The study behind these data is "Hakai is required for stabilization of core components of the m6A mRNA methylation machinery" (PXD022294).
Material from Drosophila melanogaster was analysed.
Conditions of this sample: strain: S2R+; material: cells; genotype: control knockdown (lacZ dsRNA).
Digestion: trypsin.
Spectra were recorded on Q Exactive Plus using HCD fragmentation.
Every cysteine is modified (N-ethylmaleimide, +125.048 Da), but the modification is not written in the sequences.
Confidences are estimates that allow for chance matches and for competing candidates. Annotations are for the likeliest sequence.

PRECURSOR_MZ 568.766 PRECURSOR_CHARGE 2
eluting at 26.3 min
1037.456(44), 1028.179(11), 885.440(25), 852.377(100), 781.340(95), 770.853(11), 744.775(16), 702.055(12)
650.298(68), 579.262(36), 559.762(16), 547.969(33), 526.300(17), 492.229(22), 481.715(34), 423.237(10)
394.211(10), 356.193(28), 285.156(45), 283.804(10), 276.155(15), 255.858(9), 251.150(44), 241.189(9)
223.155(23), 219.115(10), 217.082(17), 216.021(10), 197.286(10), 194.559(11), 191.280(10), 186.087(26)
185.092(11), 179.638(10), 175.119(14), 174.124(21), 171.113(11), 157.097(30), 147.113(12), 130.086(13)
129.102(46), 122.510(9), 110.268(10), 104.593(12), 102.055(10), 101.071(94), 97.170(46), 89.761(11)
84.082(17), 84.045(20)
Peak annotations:
* 147.113 = y1+ +K
* 276.155 = y2+ +E
* 492.229 = y4+ +SE
* 579.262 = y5+ +S
* 650.298 = y6+ +A
* 781.340 = y7+ +M
* 852.377 = y8+ +A
* 1037.456 = y10+ +GQ
* 157.097 = b2+ +VG
* 285.156 = b3+ +Q
* 356.193 = b4+ +A
* 130.086 = y1-NH3+
* 481.715 = y9-H2O++
* 129.102 = a2+
* 559.762 = prec-H2O++
* 186.087 = internal GQ
* 217.082 = internal SE
* 84.045 = imm(E-H2O)
* 84.082 = imm(K-NH3)
* 101.071 = imm(Q)
* 102.055 = imm(E)
Putative peptide: VGQAMASSEEK (prob. 0.99)
Chemical formula: C45H77N13O19S | Calculated mass: 1135.5179 Da | Explained intensity: 64% | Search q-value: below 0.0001 | Precursor neutral mass: 1135.517 Da